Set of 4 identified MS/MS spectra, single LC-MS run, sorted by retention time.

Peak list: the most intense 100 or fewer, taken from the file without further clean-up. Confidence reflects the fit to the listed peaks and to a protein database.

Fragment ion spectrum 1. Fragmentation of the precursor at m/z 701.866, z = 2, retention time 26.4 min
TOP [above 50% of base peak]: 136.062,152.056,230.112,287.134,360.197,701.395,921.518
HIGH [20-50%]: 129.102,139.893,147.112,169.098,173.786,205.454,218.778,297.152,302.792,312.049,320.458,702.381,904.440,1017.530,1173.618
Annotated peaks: 360.197: y3 | 904.440: y8 | 1017.530: y9 | 1173.618: y11 | 230.112: b2 | 287.134: b3
Possible peptides:
#1 TQGVISDVKDQGR (0.90)
PTMs: none
Share of listed intensity explained: 37%
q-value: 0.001
Protein: Uncharacterized protein (PROFUN_02100, A0A2P6NZ40)

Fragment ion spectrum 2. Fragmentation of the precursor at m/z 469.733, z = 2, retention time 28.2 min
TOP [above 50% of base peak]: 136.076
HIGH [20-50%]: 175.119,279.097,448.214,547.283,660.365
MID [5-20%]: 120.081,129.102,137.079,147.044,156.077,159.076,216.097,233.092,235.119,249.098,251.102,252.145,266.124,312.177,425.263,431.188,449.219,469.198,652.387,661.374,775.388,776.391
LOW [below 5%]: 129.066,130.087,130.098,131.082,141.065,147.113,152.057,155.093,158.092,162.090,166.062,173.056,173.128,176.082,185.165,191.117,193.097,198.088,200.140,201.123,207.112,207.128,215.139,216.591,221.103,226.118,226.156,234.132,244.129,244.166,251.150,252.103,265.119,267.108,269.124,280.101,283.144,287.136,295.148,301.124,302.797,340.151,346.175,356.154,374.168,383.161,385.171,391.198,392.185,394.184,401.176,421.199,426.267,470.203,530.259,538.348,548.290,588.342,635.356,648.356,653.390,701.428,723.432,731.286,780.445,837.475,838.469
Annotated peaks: 175.119: y1 | 391.198: y3 | 448.214: y4 | 547.283: y5 | 660.365: y6 | 775.388: y7 | 279.097: b2 | 392.185: b3 | 158.092: y1-17 | 287.136: y2-17 | 431.188: y4-17 | 216.097: y4-17^2+ | 374.168: b3-18 | 530.259: b5-18 | 251.102: a2 | 226.118: int(VGS-18) | 244.129: int(VGS) | 136.076: Y immonium | 137.079: Y immonium isotope | 252.103: a2 isotope | 280.101: b2 isotope | 449.219: y4 isotope | 548.290: y5 isotope | 661.374: y6 isotope | 776.391: y7 isotope
Possible peptides:
#1 YDLVGSER (0.99)
PTMs: none
Share of listed intensity explained: 57%
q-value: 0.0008
Protein: Uncharacterized protein (PROFUN_08292, A0A2P6NK07)

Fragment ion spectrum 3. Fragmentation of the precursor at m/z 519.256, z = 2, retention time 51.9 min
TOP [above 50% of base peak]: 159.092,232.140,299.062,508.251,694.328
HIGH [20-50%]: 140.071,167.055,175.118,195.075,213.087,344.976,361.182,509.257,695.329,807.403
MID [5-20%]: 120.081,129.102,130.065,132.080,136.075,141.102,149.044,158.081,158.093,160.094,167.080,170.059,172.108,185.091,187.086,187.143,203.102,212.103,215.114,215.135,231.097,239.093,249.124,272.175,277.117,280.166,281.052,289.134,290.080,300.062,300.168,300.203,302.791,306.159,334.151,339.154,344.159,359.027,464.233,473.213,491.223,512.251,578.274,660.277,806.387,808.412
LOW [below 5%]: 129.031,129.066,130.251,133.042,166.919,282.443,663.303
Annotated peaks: 175.118: y1 | 232.140: y2 | 361.182: y3 | 508.251: y4 | 694.328: y5 | 231.097: b2 | 158.093: y1-17 | 215.114: y2-17 | 344.159: y3-17 | 491.223: y4-17 | 339.154: y5-17^2+ | 213.087: b2-18 | 512.251: b4-18 | 203.102: a2 | 249.124: int(FE-28) | 272.175: int(LW-28) | 277.117: int(FE) | 300.168: int(LW) | 120.081: F immonium | 159.092: W immonium | 160.094: W immonium isotope | 509.257: y4 isotope | 695.329: y5 isotope
Possible peptides:
#1 ETLWFEGR (0.99)
PTMs: none
Share of listed intensity explained: 53%
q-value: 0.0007
Protein: Glucose/sorbosone dehydrogenase domain-containing protein (PROFUN_12337, A0A2P6N9E8)

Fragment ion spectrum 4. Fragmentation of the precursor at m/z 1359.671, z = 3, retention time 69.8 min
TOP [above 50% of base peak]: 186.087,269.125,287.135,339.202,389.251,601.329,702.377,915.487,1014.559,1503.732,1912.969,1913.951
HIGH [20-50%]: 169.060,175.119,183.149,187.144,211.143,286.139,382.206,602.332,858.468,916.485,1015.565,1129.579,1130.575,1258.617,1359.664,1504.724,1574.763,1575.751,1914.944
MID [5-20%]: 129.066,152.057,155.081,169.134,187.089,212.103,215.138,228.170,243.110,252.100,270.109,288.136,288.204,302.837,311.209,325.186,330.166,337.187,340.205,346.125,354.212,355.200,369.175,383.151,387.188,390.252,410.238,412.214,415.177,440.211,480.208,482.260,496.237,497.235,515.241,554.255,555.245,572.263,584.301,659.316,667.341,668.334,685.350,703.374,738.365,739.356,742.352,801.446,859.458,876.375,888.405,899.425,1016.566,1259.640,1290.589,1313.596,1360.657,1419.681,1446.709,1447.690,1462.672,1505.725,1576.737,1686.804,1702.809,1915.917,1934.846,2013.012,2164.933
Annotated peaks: 175.119: y1 | 288.204: y2 | 389.251: y3 | 601.329: y5 | 702.377: y6 | 801.446: y7 | 858.468: y8 | 915.487: y9 | 1014.559: y10 | 1129.579: y11 | 1258.617: y12 | 1446.709: y14 | 1503.732: y15 | 1574.763: y16 | 1702.809: y17 | 1912.969: y19 | 186.087: b2 | 287.135: b3 | 515.241: b5 | 572.263: b6 | 685.350: b7 | 584.301: y5-17 | 169.060: b2-17 | 269.125: b3-18 | 270.109: b3-17 | 382.206: b4-18 | 497.235: b5-18 | 554.255: b6-18 | 555.245: b6-17 | 667.341: b7-18 | 739.356: b8-17 | 1359.664: parent^3+ | 129.066: int(AG) | 183.149: int(PL-28) | 187.144: int(TI-28) | 211.143: int(PL) | 215.138: int(TI) | 286.139: int(IDG) | 330.166: int(TID) | 339.202: int(PLQ) | 346.125: int(TED) | 355.200: int(GTVP) | 383.151: int(MNH) | 387.188: int(TIDG) | 410.238: int(PLQA) | 496.237: int(IMNH) | 187.089: b2 isotope | 288.136: b3 isotope | 340.205: int(PLQ) isotope | 390.252: y3 isotope | 602.332: y5 isotope | 703.374: y6 isotope | 916.485: y9 isotope | 1015.565: y10 isotope | 1016.566: y10 2nd isotope | 1130.575: y11 isotope | 1504.724: y15 isotope | 1505.725: y15 2nd isotope
Possible peptides:
#1 GQTIDGLATSGFIMNHYTGTVPLQAGSTEDVGGVTPDTLR (0.99)
PTMs: none
Share of listed intensity explained: 76%
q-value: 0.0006
Protein: Glucose-methanol-choline oxidoreductase N-terminal domain-containing protein (PROFUN_10592, A0A2P6ND13)

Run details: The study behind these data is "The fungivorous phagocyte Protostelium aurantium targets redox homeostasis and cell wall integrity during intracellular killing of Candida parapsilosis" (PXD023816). Organisms in this study: Lodderomyces parapsilosis and Planoprotostelium fungivorum. Sample details: material: amoeba trophozoite cytoplasmic granules; medium: 2 mM phosphate buffer with Candida parapsilosis as food; extract: 2% acetic acid extract of membrane pellet, 10 kDa concentrated. Digestion: trypsin. The instrument in this experiment was Q Exactive HF.